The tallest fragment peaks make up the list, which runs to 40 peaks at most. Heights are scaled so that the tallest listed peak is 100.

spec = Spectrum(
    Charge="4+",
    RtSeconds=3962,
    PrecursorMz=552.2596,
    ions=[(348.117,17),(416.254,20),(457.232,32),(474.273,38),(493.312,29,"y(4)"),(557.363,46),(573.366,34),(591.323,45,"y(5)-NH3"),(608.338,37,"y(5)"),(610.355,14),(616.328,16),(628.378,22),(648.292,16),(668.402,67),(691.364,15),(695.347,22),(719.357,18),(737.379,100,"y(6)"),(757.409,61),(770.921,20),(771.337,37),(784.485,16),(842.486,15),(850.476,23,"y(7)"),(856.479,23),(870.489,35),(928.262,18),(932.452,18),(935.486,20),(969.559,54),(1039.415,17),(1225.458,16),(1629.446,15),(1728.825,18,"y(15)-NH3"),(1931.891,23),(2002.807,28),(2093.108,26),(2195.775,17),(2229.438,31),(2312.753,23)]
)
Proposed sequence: IEW[Dioxidation]LESHQDADIEDFKAK, outside chance
Precursor neutral mass: 2205.009 Da

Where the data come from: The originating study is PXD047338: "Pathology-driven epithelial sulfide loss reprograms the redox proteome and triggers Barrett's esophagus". This one is from Homo sapiens. Sample conditions: material: esophageal biopsy. Proteolysis was carried out with trypsin. Acquisition was done on timsTOF Pro 2.